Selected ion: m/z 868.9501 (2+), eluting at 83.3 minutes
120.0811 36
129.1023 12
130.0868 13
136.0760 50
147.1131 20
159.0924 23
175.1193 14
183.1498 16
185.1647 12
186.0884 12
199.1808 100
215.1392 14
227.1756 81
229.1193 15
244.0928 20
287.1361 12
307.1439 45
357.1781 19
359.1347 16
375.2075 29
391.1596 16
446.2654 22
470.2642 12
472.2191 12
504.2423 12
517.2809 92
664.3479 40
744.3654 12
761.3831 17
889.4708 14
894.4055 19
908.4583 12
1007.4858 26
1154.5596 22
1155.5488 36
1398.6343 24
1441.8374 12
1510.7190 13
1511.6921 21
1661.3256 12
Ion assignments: 147.11 y_1 | 307.14 y_2 | 517.28 y_4 | 664.35 y_5 | 894.41 y_7 | 1007.49 y_8 | 504.24 y_8 2+ | 1154.56 y_9 | 1510.72 y_12 | 227.18 b_2 | 129.10 y_1-H2O | 130.09 y_1-NH3 | 199.18 a_2 | 229.12 ID internal | 244.09 DQ internal | 357.18 IDQ internal | 391.16 DQF internal | 470.26 IIDQ internal | 120.08 imm F
Best candidate: IIIDQFLDDFPLC(cam)K (0.99)
Modifications: carbamidomethylation on C13
Formula: C81H125N17O23S
Monoisotopic mass: 1735.8855 Da
Precursor error: +0.1 ppm
Matched intensity: 61%
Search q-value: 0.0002

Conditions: The digesting enzyme was trypsin. Fragmentation was done with HCD.